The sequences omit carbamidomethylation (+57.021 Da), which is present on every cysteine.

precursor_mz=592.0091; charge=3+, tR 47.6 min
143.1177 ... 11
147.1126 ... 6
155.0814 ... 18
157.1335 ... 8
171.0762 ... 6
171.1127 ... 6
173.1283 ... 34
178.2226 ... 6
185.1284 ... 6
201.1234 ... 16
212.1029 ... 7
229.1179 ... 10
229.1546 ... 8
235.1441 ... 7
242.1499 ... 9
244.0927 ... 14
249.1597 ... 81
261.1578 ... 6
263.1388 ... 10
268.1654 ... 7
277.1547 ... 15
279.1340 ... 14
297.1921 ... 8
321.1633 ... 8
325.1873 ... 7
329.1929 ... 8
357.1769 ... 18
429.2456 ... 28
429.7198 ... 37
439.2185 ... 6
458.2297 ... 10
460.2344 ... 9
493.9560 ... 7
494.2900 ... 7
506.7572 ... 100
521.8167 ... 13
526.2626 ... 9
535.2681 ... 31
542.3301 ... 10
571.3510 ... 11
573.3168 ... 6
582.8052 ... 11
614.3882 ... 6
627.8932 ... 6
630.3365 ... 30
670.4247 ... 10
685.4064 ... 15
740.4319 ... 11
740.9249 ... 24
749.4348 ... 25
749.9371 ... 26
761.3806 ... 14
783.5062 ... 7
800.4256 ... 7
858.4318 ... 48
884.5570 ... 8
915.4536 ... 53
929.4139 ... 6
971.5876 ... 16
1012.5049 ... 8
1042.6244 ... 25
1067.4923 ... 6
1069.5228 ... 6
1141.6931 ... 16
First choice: YIQDIVASTLKLPANK - 99%
Modified residues: none; Molecular formula: C81H136N20O24; Theoretical neutral mass: 1773.0036 Da; Error: +1.0 ppm; Share of listed intensity explained: 37%; Cleavages seen: 13 of 15; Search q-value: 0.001; Species: Homo sapiens; Measured neutral mass: 1773.005 Da; Residues whose order the peaks leave open: Y1-I2, P13-A14
Annotated peaks: y1 147.11, y2 261.16, y4 429.25, y5 542.33, y6 670.42, y7 783.51, y8 884.56, y9 971.59, y10 1042.62, y10++ 521.82, y11 1141.69, y11++ 571.35, y12++ 627.89, y13++ 685.41, y14++ 749.43, b2 277.15, y14-H2O++ 740.43, y14-NH3++ 740.92, a2 249.16, int IQD 357.18, y14++ isotope 749.94

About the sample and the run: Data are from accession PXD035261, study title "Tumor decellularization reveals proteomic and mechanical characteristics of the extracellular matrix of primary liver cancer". The sample was taken from Homo sapiens. The protein sample was treated with trypsin for digestion. Setup: Orbitrap Fusion Lumos, HCD.